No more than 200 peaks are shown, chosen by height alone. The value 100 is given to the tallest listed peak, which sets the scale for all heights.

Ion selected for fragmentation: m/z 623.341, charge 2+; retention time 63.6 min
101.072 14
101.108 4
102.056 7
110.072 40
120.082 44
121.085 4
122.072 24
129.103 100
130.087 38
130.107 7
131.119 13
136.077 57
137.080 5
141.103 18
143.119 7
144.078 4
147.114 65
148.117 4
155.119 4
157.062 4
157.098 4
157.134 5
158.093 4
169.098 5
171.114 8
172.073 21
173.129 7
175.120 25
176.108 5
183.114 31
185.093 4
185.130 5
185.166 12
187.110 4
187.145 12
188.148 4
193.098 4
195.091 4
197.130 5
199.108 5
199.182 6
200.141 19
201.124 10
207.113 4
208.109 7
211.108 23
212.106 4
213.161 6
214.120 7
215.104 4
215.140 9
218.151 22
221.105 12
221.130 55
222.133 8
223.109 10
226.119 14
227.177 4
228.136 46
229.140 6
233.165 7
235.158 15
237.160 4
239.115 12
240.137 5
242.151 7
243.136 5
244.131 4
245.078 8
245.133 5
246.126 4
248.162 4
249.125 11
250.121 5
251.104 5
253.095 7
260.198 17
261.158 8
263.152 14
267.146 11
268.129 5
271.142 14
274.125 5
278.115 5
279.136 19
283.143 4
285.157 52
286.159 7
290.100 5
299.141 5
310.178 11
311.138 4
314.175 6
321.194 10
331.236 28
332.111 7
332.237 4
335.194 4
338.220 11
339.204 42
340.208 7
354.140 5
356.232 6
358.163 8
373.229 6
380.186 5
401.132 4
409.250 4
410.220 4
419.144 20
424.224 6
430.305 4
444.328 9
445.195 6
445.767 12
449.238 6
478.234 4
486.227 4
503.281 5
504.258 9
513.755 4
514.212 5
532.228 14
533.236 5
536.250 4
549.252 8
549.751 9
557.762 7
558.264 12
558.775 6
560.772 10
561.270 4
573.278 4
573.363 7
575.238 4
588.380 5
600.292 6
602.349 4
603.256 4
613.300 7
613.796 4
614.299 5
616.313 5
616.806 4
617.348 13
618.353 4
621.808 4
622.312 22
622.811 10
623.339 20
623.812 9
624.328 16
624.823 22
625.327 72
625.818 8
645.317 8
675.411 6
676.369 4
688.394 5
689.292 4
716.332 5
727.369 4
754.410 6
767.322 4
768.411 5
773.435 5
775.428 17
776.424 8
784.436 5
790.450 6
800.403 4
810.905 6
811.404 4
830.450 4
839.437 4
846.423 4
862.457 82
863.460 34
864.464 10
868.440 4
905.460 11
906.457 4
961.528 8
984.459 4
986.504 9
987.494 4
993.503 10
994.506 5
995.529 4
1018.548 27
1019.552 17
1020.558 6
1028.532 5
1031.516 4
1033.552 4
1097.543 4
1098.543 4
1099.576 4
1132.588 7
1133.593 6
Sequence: LNGVSSDEILAK, 99%
Formula: C53H92N14O20
Calculated mass: 1244.6612 Da
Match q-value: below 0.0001
From protein: Glycine cleavage system P protein (GCV2, A0A1D8PE97)
Location: 429-440
Species: Candida albicans
Neutral mass: 1244.667 Da
Order not shown by the fragments: E8-I9
Labelled peaks:
m/z 101.108: immonium K
m/z 102.056: immonium E
m/z 129.103: y1-H2O
m/z 130.087: y1-NH3
m/z 130.107: y1-H2O M+1
m/z 147.114: y1
m/z 148.117: y1 M+1
m/z 200.141: a2
m/z 201.124: y2-NH3
m/z 211.108: b2-NH3
m/z 218.151: y2
m/z 226.119: int(GVS-H2O)
m/z 228.136: b2
m/z 229.140: b2 M+1
m/z 244.131: int(GVS)
m/z 267.146: b3-H2O
m/z 268.129: b3-NH3
m/z 271.142: int(NGV)
m/z 285.157: b3
m/z 286.159: b3 M+1
m/z 290.100: int(SSD)
m/z 331.236: y3
m/z 332.111: int(SDE)
m/z 332.237: y3 M+1
m/z 358.163: int(DEI)
m/z 419.144: int(SSDE)
m/z 445.195: int(SDEI)
m/z 573.363: y5
m/z 623.339: prec^2
m/z 688.394: y6
m/z 775.428: y7
m/z 862.457: y8
m/z 863.460: y8 M+1
m/z 864.464: y8 M+2
m/z 961.528: y9
m/z 1018.548: y10
m/z 1019.552: y10 M+1
m/z 1020.558: y10 M+2
m/z 1028.532: b10
m/z 1099.576: b11
m/z 1132.588: y11
m/z 1133.593: y11 M+1
Likely also present: TFTHDSFKDDSSAGLLK, 3+, precursor 623.64. Ions: b2 249.125, y2 260.198, y4 430.305, y7 675.411, b6 689.292, y9 905.460, y10 1033.552

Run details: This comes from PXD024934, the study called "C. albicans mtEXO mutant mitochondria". The sample material stems from Candida albicans. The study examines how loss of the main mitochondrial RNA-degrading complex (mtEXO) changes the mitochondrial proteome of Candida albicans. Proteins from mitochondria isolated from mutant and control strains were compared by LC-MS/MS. Recorded for this sample: material: isolated mitochondria; extract: FASP trypsin digest. The peptides come from proteins digested with trypsin. Acquisition: HCD on LTQ Orbitrap Elite.